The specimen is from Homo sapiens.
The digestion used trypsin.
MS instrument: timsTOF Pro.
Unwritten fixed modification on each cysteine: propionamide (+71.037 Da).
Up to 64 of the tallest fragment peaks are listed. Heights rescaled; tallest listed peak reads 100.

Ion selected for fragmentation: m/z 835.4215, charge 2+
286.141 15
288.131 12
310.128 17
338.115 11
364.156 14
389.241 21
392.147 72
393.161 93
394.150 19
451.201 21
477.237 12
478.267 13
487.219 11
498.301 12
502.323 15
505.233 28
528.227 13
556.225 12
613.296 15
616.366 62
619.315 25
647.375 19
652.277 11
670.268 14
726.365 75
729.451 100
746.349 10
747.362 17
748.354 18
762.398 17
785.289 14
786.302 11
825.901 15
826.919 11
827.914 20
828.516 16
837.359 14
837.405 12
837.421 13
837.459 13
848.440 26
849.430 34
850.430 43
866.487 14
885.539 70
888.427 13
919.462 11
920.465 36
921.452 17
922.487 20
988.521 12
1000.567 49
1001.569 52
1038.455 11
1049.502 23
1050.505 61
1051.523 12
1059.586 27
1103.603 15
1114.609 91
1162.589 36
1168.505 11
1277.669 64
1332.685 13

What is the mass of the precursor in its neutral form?
The calculation (m/z − 1.00728) × 2 returns 1668.828 Da.

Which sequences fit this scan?
FACYNDGVINLLEK
ID confidence: 0.99

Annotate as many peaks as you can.
338.115: internal CY; 389.241: y(3); 393.161: b(3); 502.323: y(4); 528.227: a(4); 556.225: b(4); 616.366: y(5); 670.268: b(5); 726.365: y(12)++; 729.451: y(6); 785.289: b(6); 828.516: y(7); 885.539: y(8); 1000.567: y(9); 1001.569: y(9) M+1; 1114.609: y(10); 1168.505: b(10); 1277.669: y(11)

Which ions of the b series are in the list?
b3, b4, b5, b6 and b10.